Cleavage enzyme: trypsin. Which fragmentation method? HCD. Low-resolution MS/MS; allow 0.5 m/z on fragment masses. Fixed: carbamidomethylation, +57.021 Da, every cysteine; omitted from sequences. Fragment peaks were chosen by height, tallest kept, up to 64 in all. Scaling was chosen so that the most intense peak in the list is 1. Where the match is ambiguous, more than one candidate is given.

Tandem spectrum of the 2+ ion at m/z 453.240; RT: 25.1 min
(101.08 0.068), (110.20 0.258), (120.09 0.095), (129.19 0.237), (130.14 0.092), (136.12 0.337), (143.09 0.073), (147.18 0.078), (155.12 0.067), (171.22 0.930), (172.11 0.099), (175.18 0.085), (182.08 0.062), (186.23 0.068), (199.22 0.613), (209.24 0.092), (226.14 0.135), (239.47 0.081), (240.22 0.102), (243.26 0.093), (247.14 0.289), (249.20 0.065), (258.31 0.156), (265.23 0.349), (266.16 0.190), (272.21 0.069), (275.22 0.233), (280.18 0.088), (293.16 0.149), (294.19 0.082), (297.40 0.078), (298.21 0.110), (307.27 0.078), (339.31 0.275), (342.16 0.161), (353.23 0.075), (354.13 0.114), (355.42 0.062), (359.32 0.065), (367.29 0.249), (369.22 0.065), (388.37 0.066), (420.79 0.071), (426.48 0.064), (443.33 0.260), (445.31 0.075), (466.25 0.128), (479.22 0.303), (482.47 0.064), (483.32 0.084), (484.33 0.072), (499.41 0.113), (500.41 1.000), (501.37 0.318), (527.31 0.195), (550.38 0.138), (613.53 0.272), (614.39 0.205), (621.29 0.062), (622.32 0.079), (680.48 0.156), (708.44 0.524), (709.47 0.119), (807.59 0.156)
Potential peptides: {"EYIGPAQK": 0.99}
Modifications: none | Monoisotopic mass: 904.4654 Da | Share of listed intensity explained: 32% | From protein: Elongation factor G (fusA, Q9RXK5) | Position in protein: 545-552 | Protein's organism: Deinococcus radiodurans | Order taken from the database: E1-Y2, P5-A6
Fragment assignments: 147.18 (y1); 275.22 (y2); 443.33 (y4); 500.41 (y5); 613.53 (y6); 307.27 (y6 2+); 293.16 (b2); 129.19 (y1-H2O); 483.32 (y5-NH3); 388.37 (b3-H2O); 445.31 (b4-H2O); 265.23 (a2); 136.12 (imm. Y); 501.37 (y5 isotope)